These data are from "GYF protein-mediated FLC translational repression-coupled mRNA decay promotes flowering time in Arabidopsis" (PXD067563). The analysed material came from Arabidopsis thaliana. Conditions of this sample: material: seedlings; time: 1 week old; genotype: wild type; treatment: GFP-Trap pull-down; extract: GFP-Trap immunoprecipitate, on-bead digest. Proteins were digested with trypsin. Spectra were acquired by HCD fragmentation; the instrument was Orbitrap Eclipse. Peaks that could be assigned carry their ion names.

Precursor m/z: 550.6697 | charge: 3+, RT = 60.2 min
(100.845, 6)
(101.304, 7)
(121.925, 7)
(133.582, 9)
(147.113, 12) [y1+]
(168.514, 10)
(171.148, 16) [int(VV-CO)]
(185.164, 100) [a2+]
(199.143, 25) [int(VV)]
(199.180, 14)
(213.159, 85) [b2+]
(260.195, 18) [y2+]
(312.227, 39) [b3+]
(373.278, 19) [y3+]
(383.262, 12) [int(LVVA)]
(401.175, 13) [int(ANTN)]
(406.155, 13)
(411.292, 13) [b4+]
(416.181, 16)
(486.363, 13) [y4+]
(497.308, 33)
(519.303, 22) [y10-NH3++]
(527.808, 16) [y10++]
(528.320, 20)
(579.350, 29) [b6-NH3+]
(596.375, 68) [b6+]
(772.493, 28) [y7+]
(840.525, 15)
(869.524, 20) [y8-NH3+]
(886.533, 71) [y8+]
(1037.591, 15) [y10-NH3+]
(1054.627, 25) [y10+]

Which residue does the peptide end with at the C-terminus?
Lysine, K.

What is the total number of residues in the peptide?
Its length is 16 residues.

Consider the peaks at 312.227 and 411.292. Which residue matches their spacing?
The match is valine (V): gap 99.065, residue mass 99.068.

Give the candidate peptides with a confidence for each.
  VLVVANPANTNALILK | 99%

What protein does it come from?
Malate dehydrogenase 1, cytoplasmic (MDH1, P93819), residues 127 to 142 (shared; other genes: 12).

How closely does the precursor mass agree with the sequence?
By calculation the m/z is 550.6698, which means an error of -0.2 ppm.

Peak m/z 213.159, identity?
The ion b2+ accounts for m/z 213.159: the first 2 residues (VL), charge 1+.

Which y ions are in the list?
y1, y2, y3, y4, y7, y8 and y10.